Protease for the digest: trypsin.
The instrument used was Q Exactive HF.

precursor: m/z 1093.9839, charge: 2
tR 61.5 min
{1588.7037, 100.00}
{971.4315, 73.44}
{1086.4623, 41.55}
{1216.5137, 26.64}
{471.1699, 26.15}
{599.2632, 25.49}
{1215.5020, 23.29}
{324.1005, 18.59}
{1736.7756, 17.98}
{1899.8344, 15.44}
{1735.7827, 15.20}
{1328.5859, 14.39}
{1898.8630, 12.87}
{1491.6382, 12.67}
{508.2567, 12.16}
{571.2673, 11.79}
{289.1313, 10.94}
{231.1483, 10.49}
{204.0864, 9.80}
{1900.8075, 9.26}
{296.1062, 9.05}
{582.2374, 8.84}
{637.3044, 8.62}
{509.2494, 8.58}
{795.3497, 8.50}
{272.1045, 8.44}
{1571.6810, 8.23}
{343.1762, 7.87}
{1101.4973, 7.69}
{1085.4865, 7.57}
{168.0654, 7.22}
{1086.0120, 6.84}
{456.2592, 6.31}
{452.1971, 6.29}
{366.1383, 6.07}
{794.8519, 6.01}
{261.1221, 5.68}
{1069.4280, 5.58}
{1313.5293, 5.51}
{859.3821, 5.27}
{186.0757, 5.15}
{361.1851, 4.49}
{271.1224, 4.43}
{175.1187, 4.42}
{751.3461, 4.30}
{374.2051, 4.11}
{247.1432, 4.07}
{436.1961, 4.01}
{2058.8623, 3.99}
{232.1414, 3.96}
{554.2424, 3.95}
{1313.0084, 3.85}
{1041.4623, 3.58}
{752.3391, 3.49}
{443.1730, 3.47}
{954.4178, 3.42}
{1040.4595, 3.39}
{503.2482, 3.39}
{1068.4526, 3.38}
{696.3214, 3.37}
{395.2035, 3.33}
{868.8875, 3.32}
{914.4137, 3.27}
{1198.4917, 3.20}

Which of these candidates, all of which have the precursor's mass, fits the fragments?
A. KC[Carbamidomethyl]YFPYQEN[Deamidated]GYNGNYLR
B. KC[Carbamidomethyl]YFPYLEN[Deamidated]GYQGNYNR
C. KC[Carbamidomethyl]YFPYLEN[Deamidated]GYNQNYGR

C, that is, KC[Carbamidomethyl]YFPYLEN[Deamidated]GYNQNYGR.

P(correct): 99%
Annotated peaks: 175.1187 = y1 | 232.1414 = y2 | 261.1221 = int PY | 271.1224 = b2-H2O | 272.1045 = b2-NH3 | 289.1313 = b2 | 296.1062 = int C[Carbamidomethyl]Y-CO | 324.1005 = int C[Carbamidomethyl]Y | 374.2051 = int PYL | 395.2035 = y3 | 452.1971 = b3 | 471.1699 = int C[Carbamidomethyl]YF | 503.2482 = int PYLE | 509.2494 = y4 | 571.2673 = a4 | 582.2374 = b4-NH3 | 599.2632 = b4 | 637.3044 = y5 | 696.3214 = b5 | 751.3461 = y6 | 794.8519 = y13²⁺ | 795.3497 = y13²⁺ 13C | 859.3821 = b6 | 914.4137 = y7 | 954.4178 = y8-NH3 | 971.4315 = y8 | 1069.4280 = y9-NH3 | 1085.4865 = prec-NH3²⁺ | 1086.4623 = y9 | 1101.4973 = b8 | 1198.4917 = y10-NH3 | 1215.5020 = y10 | 1216.5137 = b9 | 1328.5859 = y11 | 1491.6382 = y12 | 1571.6810 = y13-NH3 | 1588.7037 = y13 | 1735.7827 = y14 | 1736.7756 = y14 13C | 1898.8630 = y15 | 2058.8623 = y16